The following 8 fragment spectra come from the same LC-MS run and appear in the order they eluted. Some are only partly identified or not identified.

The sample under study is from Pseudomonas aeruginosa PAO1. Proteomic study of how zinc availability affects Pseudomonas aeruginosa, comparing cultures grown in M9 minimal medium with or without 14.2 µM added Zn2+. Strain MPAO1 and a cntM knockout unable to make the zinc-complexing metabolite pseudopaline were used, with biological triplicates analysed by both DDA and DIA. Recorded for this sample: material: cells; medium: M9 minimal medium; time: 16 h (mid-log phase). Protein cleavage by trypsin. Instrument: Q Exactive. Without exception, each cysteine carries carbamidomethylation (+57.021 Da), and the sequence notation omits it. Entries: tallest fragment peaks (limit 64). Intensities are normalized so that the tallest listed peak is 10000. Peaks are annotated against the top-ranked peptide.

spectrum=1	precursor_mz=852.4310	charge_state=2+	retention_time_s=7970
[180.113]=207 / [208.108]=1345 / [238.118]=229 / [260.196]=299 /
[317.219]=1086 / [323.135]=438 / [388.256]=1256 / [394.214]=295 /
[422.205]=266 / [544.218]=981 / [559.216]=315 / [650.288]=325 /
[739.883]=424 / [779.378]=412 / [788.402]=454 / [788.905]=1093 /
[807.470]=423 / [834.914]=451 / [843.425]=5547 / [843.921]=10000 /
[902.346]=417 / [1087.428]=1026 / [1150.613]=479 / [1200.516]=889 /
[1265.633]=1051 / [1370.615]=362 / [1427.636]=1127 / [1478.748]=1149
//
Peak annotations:
- 208.108: b2-H2O
- 260.196: y2
- 317.219: y3
- 323.135: b4-NH3
- 388.256: y4
- 422.205: b5-NH3
- 739.883: y15++
- 788.402: y16++
- 843.425: parent-H2O++
- 843.921: parent-NH3++
- 902.346: b9-NH3
- 1087.428: b11-NH3
- 1150.613: y11
- 1200.516: b12-NH3
- 1265.633: y12
- 1370.615: b14-NH3
- 1427.636: b15-NH3
- 1478.748: y15
Putative peptide: QPGGVDEVDNALVAGIK, carrying a sodium ion in place of a proton (+21.982 Da) at an undetermined site
Probability: 0.40

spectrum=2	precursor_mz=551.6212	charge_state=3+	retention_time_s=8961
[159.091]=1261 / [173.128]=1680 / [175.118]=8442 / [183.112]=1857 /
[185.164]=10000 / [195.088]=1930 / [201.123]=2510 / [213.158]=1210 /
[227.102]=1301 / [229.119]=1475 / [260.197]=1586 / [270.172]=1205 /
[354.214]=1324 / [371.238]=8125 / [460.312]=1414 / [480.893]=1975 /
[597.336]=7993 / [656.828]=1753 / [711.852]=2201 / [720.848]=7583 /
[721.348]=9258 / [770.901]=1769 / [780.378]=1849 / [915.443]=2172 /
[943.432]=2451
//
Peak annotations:
- 175.118: y1
- 185.164: a2
- 201.123: internal-LD-CO
- 213.158: b2
- 227.102: internal-PE
- 229.119: internal-LD
- 354.214: y3-NH3
- 371.238: y3
- 597.336: y5
- 711.852: y12-H2O++
- 720.848: y12++
- 721.348: y12++ isotope
- 780.378: b7
- 915.443: a8
- 943.432: b8
Putative peptide: LVETLDSYIPEPVR plus a sodium ion in place of a proton (+21.982 Da), site not determined
Probability: 0.40

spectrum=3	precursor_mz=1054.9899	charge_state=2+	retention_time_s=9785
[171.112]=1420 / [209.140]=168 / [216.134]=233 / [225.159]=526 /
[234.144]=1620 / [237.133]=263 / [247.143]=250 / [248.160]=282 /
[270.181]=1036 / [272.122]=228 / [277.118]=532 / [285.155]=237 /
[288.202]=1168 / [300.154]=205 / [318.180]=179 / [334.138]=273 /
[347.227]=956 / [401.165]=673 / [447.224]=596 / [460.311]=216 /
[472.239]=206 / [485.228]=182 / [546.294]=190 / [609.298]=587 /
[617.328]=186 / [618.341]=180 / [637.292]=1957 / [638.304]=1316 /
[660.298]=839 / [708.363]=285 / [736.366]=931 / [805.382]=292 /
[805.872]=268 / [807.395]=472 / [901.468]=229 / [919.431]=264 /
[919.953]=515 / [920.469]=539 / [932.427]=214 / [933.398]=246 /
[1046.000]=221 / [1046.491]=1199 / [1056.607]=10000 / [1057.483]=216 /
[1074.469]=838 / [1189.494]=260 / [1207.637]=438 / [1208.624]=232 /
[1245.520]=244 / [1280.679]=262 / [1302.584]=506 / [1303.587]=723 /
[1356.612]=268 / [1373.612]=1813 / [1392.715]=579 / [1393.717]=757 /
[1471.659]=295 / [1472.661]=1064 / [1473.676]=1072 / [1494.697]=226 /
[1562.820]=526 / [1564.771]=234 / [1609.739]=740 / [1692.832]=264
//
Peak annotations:
- 248.160: y2
- 272.122: b3
- 300.154: internal-ALD
- 334.138: internal-FGE
- 401.165: b4
- 609.298: a6
- 637.292: b6
- 638.304: y6
- 708.363: a7
- 736.366: b7
- 805.382: y15++
- 807.395: b8
- 919.431: y17++
- 920.469: b9
- 1074.469: y10
- 1189.494: y11
- 1302.584: y12
- 1303.587: y12 isotope
- 1373.612: y13
- 1471.659: b14
- 1472.661: y14
- 1473.676: y14 isotope
- 1609.739: y15
Putative peptide: VGDEVHVALDAVEDGFGETK and a sodium ion in place of a proton (+21.982 Da), position not fixed by the fragments
Probability: 0.90

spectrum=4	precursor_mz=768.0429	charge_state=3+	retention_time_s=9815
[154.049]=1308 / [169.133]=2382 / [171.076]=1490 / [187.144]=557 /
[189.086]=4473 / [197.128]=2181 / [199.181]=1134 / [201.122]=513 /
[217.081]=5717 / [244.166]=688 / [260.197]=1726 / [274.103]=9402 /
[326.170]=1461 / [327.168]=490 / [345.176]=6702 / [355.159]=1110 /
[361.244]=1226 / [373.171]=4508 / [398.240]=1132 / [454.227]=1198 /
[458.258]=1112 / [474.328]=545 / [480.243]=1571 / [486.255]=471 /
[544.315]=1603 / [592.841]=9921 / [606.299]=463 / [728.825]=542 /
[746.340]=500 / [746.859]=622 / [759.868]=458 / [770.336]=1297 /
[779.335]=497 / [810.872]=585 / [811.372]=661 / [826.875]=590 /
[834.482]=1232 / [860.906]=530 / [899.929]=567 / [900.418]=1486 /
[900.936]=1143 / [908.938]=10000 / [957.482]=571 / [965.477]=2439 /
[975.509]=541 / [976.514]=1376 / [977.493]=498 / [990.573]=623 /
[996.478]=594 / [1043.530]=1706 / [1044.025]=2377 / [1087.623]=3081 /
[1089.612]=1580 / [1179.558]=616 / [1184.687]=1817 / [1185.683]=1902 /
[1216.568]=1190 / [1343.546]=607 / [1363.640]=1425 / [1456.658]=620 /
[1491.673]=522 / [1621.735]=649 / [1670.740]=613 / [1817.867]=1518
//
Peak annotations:
- 169.133: internal-PV-CO
- 189.086: a2
- 197.128: internal-PV
- 217.081: b2
- 260.197: y2
- 274.103: b3
- 326.170: internal-PVE
- 345.176: a4
- 355.159: b4-H2O
- 361.244: y3
- 373.171: b4
- 454.227: internal-PVEQ
- 458.258: a5
- 474.328: y4
- 486.255: b5
- 810.872: y13++
- 811.372: y13++ isotope
- 899.929: y15-H2O++
- 900.418: y15-NH3++
- 908.938: y15++
- 965.477: y16++
- 1043.530: y18++
- 1044.025: y18++ isotope
- 1216.568: y10
- 1363.640: b12
Putative peptide: SEGVIPVEQFYNEQGELTIK, carrying a sodium ion in place of a proton (+21.982 Da) at an undetermined site
Probability: 0.90

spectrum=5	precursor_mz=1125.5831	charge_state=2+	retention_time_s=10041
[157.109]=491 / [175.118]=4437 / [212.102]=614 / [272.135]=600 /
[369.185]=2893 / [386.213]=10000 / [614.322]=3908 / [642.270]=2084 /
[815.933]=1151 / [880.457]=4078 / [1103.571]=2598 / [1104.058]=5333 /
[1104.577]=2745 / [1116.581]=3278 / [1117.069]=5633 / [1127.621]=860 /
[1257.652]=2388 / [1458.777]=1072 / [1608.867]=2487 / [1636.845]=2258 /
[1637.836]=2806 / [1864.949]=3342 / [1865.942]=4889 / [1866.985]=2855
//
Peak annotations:
- 157.109: y1-H2O
- 175.118: y1
- 212.102: internal-PN
- 272.135: y2-NH3
- 369.185: y3-NH3
- 386.213: y3
- 614.322: y5
- 642.270: b5
- 1116.581: parent-H2O++
- 1117.069: parent-NH3++
- 1608.867: y15
- 1636.845: b15
- 1637.836: b15 isotope
- 1864.949: b17
- 1865.942: b17 isotope
Putative peptide: IFTEEGVSIPVTVIEVEPNR with a sodium ion in place of a proton (+21.982 Da); the site is not settled
Probability: 0.40

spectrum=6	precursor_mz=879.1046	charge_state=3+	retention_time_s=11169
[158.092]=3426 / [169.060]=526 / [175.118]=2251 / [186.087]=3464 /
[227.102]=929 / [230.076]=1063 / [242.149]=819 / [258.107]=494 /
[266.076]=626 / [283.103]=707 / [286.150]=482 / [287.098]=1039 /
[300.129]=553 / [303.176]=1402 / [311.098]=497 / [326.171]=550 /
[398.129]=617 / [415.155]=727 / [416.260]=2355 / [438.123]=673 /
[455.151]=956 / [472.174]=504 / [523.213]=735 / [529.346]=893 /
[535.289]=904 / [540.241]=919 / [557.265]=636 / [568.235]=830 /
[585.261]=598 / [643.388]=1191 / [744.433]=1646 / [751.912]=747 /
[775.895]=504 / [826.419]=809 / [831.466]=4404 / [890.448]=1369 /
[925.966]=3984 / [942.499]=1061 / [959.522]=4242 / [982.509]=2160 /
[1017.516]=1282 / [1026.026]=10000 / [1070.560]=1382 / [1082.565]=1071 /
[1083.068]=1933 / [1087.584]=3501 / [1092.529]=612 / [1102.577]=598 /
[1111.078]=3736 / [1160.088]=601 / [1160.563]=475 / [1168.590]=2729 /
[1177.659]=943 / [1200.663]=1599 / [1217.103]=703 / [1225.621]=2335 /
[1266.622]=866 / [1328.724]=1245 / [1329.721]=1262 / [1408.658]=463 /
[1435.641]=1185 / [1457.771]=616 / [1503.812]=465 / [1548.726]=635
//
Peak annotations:
- 158.092: a2
- 169.060: b2-NH3
- 175.118: y1
- 186.087: b2
- 230.076: internal-ND
- 242.149: internal-LQ
- 283.103: b3-NH3
- 286.150: y2-NH3
- 287.098: internal-NDG
- 300.129: b3
- 303.176: y2
- 398.129: b4-NH3
- 415.155: b4
- 416.260: y3
- 455.151: b5-NH3
- 472.174: b5
- 529.346: y4
- 535.289: y9-H2O++
- 557.265: a6
- 568.235: b6-NH3
- 585.261: b6
- 643.388: y5
- 744.433: y6
- 775.895: y14++
- 826.419: y15++
- 831.466: y7
- 890.448: y16++
- 925.966: y17++
- 942.499: y8-NH3
- 959.522: y8
- 982.509: y18++
- 1017.516: y19-NH3++
- 1026.026: y19++
- 1070.560: y9-NH3
- 1082.565: y20++
- 1083.068: y20++ isotope
- 1087.584: y9
- 1111.078: y21++
- 1168.590: y22++
- 1200.663: y10
- 1217.103: y23-NH3++
- 1225.621: y23++
- 1328.724: y12
- 1329.721: y12 isotope
- 1435.641: b15
- 1548.726: b16
Putative peptide: NANDGISLAQTAEGALQQSTNILQR plus a sodium ion in place of a proton (+21.982 Da), site not determined
Probability: 0.90

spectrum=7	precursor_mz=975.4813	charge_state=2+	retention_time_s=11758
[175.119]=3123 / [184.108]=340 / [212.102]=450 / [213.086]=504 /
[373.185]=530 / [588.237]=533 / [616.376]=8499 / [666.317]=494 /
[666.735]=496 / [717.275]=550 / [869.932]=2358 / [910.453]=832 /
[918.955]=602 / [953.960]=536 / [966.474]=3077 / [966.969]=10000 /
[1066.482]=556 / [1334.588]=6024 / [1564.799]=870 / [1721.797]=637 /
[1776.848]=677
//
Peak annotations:
- 175.119: y1
- 184.108: a2
- 212.102: b2
- 373.185: y3-NH3
- 588.237: b6
- 616.376: y5
- 717.275: b7
- 869.932: y15++
- 966.474: parent-H2O++
- 966.969: parent-NH3++
- 1334.588: b12
Putative peptide: NPPAGEEEFLLDLITNR plus a sodium ion in place of a proton (+21.982 Da), site not determined
Probability: 0.40

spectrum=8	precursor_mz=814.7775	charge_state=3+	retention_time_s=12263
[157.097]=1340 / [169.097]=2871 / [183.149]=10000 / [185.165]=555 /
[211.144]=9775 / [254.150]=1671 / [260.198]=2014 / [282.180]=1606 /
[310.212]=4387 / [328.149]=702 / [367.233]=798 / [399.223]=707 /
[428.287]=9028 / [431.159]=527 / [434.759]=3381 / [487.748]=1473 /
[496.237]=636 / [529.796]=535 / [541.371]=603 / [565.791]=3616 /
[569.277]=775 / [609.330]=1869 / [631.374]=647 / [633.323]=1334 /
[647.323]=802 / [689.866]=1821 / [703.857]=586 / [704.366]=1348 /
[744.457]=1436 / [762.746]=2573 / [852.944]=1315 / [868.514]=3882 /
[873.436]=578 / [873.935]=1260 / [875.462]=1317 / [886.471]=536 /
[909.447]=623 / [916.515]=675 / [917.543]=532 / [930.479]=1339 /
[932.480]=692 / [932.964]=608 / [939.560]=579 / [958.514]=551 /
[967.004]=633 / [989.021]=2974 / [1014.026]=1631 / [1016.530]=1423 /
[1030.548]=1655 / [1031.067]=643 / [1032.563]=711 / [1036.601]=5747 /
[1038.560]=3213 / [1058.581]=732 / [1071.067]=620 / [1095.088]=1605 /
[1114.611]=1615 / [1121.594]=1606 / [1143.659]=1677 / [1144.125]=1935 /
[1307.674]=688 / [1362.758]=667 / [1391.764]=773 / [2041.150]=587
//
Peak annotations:
- 157.097: b2
- 254.150: b3
- 260.198: y2
- 282.180: internal-LPA
- 310.212: internal-VPL
- 328.149: internal-PTE
- 367.233: b4
- 399.223: internal-AVID
- 428.287: y4
- 434.759: y8++
- 496.237: internal-PAPTE
- 541.371: y5
- 762.746: y21+++
- 868.514: y8
- 932.480: y17++
- 939.560: y9
- 989.021: y18++
- 1036.601: y10
- 1038.560: y19++
- 1095.088: y20++
Putative peptide: GVPLVLDAVIDYLPAPTEIPAIK and a calcium ion in place of two protons (+37.947 Da), position not fixed by the fragments
Probability: 0.90